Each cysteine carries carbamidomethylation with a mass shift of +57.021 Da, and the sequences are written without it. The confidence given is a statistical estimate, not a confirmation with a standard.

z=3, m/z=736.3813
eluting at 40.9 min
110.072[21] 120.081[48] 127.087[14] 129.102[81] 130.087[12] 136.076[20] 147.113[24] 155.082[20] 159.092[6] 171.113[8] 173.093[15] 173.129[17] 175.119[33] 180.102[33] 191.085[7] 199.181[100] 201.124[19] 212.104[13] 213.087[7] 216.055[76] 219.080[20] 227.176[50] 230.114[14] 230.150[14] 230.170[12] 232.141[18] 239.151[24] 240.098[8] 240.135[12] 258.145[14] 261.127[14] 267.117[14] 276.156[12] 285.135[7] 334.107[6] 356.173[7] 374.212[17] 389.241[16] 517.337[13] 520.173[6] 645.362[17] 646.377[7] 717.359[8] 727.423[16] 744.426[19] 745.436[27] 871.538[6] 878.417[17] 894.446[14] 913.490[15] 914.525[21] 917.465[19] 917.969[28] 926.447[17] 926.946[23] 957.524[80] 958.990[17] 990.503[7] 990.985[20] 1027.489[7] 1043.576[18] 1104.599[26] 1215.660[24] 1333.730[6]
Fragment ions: 120.08 is immonium F, 129.10 is y(1)-H2O, 130.09 is y(1)-NH3, 147.11 is y(1), 155.08 is internal AT-H2O, 173.09 is internal AT, 191.09 is internal M(ox)A-CO, 199.18 is a(2), 212.10 is internal GAT-H2O, 213.09 is internal PD, 219.08 is internal M(ox)A, 227.18 is b(2), 230.11 is internal GAT, 230.15 is internal TK, 258.15 is y(2)-H2O, 261.13 is internal LM(ox), 276.16 is y(2), 334.11 is internal M(ox)AD, 374.21 is b(3), 389.24 is y(3), 517.34 is y(4), 646.38 is y(5), 917.47 is y(17)(2+), 917.97 is y(17)(2+) 13C, 957.52 is y(8), 958.99 is y(18)-CH4SO(2+), 990.99 is y(18)(2+), 1104.60 is y(9), 1215.66 is y(10)-NH3, 1333.73 is y(11)
Leading candidate: ILM(ox)ADADGATKFPDVEKLEK
Reliability: 99%
Not ruled out: nothing close
Mods: oxidation on M3; Chemical formula: C97H159N23O33S; Calculated mass: 2206.1191 Da; Explained intensity: 56%; Bonds covered: 10 of 19; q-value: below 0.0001; Source protein: Dolichyl-phosphate beta-glucosyltransferase (ALG5, Q9Y673); Measured neutral mass: 2206.122 Da

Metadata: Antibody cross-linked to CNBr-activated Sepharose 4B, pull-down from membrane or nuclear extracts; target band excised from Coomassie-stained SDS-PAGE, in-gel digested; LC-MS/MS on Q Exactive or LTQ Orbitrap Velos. Sample conditions: material: SDS-PAGE gel band of immunoprecipitate; treatment: immunoprecipitation with monoclonal antibody; extract: antibody pull-down, in-gel digest. Digest: trypsin. These are HCD spectra.